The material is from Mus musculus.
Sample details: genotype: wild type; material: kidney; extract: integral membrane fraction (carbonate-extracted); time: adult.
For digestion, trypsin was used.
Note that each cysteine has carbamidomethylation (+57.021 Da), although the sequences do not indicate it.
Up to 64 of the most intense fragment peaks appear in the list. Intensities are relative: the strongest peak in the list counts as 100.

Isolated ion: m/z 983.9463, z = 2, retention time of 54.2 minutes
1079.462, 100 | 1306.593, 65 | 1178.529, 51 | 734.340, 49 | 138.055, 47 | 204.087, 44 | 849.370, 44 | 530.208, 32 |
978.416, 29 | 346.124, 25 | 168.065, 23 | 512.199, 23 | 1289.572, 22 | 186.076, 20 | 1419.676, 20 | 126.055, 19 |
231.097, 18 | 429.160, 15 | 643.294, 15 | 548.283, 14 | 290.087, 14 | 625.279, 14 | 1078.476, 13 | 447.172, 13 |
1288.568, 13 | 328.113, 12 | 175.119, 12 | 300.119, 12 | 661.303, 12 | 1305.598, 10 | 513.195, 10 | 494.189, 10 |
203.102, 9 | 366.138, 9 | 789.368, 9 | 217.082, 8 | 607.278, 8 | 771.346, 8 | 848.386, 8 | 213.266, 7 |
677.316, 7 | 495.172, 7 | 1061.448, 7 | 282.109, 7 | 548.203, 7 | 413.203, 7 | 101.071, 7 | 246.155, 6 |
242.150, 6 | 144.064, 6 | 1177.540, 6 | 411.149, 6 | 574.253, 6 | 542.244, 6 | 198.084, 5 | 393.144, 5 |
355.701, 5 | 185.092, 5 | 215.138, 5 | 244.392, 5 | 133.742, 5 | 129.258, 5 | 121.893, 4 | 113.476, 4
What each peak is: 175.119 [y1] | 246.155 [y2] | 548.283 [y5] | 677.316 [y6] | 734.340 [y7] | 849.370 [y8] | 978.416 [y9] | 1079.462 [y10] | 1178.529 [y11] | 1306.593 [y12] | 1419.676 [y13] | 231.097 [b2] | 346.124 [b3] | 447.172 [b4] | 661.303 [b6] | 789.368 [b7] | 1061.448 [y10-18] | 1288.568 [y12-18] | 1289.572 [y12-17] | 328.113 [b3-18] | 429.160 [b4-18] | 530.208 [b5-18] | 643.294 [b6-18] | 771.346 [b7-18] | 203.102 [a2] | 215.138 [int(TI)] | 217.082 [int(DT)] | 242.150 [int(IQ)] | 101.071 [Q immonium]
Ranking:
* TEDTTIQVTEN[+0.9840]GESSQAR | firm, 99%
Modified residues: deamidation on N11
Formula: C77H127N23O37
Theoretical neutral mass: 1965.8763 Da
Explained intensity: 62%
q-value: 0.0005
Protein: Uromodulin (Umod, Q91X17)
Location: 531-548
Precursor neutral mass: 1965.878 Da
Residues whose order the peaks leave open: T1-E2, S14-Q16